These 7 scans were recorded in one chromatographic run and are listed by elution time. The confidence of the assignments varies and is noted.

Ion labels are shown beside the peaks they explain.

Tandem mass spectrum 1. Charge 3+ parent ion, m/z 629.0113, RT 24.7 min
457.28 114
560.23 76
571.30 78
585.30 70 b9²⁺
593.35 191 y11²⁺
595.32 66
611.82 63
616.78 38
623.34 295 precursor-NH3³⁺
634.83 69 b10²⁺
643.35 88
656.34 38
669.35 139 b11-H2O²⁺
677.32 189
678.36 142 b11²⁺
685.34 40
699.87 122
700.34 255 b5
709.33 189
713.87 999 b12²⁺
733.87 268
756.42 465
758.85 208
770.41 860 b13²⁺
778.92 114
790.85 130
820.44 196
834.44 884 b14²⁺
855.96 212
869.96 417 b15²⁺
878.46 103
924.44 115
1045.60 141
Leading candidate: DREIE(cam)LRAEVSAIQAK [0.25]; else DRE(cam)IELRAEVSAIQAK [0.25]; else D(cam)REIELRAEVSAIQAK [0.15]; else (cam)-DREIELRAEVSAIQAK [0.05]; else none of these [0.30]
The peaks do not settle the modification site.
Measured neutral mass: 1884.012 Da

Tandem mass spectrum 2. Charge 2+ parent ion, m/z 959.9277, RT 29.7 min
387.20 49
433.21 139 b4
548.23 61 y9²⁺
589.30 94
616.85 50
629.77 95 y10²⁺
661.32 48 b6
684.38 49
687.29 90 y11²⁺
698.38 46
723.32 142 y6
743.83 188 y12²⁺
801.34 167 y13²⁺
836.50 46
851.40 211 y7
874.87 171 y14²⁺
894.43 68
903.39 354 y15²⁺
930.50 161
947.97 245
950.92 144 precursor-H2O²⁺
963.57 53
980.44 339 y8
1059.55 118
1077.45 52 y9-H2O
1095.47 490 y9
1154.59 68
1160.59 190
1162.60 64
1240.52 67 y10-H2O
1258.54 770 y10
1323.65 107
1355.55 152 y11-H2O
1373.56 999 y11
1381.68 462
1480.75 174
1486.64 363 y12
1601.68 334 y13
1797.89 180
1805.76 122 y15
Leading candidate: IGFDLDYDEKD(-h2o)SSYNR [0.55]; else IGFDLDYDEKDS(-h2o)SYNR [0.15]; else IGFDLDYDEKDSS(-h2o)YNR [0.15]; else none of these [0.15]
The peaks do not settle the modification site.
Measured neutral mass: 1917.841 Da

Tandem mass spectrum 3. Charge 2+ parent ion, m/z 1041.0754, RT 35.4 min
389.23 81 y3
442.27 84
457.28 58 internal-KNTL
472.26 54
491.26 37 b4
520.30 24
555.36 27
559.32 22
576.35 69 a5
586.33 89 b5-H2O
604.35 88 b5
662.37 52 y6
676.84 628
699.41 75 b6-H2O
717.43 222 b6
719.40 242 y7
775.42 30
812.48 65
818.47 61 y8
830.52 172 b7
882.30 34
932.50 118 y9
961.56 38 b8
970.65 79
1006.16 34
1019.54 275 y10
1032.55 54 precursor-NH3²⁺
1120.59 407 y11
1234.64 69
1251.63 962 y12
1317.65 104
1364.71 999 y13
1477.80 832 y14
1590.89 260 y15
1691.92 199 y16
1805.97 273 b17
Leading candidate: FKNTLLIMTSNVGSSVIEK [0.99]
Measured neutral mass: 2080.136 Da
Order not shown by the fragments: F1-N3, S14-V16, E18-K19

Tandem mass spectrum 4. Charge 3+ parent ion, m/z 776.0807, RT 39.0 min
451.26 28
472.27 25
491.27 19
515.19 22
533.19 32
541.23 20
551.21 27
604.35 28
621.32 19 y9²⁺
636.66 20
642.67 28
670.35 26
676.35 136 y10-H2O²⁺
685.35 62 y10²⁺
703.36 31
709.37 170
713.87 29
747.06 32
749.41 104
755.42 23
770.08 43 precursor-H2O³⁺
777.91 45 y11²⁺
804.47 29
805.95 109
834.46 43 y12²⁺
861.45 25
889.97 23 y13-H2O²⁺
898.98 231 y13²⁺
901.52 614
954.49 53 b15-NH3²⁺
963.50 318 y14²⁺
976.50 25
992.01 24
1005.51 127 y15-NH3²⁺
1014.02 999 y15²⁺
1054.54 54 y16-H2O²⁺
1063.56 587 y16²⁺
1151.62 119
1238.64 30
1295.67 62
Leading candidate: SLVTEELK(cam)QYFRPEFLNR [0.20]; else SLVTEE(cam)LKQYFRPEFLNR [0.15]; else none of these [0.65]
The peaks do not settle the modification site.
Measured neutral mass: 2325.220 Da

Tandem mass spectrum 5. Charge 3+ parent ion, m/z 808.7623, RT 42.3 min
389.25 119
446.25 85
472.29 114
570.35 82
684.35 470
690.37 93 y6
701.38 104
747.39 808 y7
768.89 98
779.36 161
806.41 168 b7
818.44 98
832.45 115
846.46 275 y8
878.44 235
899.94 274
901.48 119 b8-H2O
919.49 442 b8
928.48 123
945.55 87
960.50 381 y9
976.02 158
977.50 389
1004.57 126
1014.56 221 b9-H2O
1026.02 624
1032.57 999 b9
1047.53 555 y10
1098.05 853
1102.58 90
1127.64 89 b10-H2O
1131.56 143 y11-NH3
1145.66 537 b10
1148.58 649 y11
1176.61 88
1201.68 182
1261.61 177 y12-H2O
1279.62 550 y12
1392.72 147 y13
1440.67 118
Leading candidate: TVDFKNTLLIMTSNVGS(fo)SVIEK [0.20]; else TVDFKNTLLIMTSNVGSS(fo)VIEK [0.20]; else none of these [0.60]
The peaks do not settle the modification site.
Measured neutral mass: 2423.265 Da

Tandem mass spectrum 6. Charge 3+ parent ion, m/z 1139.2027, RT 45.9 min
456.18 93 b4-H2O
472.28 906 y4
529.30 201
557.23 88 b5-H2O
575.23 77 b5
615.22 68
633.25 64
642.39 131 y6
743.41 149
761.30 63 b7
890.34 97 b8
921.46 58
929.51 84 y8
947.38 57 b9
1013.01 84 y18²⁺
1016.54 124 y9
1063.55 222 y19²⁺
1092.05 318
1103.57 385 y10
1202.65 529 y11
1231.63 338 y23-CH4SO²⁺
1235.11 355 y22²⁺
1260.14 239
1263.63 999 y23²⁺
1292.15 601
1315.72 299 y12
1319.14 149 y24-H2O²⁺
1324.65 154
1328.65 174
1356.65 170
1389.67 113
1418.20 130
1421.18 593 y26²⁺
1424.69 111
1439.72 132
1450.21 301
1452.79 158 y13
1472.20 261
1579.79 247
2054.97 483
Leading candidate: (cam)-AESETGEEGPM(ox)VTESDIQHIVSSWTGIPVEK [0.15]; else AESE(cam)TGEEGPM(ox)VTESDIQHIVSSWTGIPVEK [0.15]; else AE(cam)SETGEEGPM(ox)VTESDIQHIVSSWTGIPVEK [0.10]; else none of these [0.60]
The peaks do not settle the modification site.
Measured neutral mass: 3414.586 Da

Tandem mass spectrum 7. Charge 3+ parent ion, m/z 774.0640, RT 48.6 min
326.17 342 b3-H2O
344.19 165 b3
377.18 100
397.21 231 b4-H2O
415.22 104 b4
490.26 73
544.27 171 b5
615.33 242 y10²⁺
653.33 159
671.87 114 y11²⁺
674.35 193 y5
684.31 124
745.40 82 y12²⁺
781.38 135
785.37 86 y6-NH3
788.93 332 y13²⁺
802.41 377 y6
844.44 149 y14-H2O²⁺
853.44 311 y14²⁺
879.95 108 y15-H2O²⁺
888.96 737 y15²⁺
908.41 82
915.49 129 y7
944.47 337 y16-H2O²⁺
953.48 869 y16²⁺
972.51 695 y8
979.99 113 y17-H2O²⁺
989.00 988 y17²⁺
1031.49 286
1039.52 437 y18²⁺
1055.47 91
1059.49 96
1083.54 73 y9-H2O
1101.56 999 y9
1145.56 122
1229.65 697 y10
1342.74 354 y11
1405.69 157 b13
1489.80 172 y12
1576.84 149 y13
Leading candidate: T(fo)LTAEAESFLKEGIQEQLER [0.65]; else (fo)-TLTAEAESFLKEGIQEQLER [0.15]; else none of these [0.20]
The peaks do not settle the modification site.
Measured neutral mass: 2319.170 Da

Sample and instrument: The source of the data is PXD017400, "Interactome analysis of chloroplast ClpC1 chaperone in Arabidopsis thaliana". organism=Arabidopsis thaliana. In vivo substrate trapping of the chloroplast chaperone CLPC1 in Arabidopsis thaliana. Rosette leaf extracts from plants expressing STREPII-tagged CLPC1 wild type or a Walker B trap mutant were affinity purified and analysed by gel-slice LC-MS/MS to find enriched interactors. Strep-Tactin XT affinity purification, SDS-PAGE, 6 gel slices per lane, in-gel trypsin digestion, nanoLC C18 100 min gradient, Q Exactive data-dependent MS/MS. Digest: trypsin. Spectra from Q Exactive.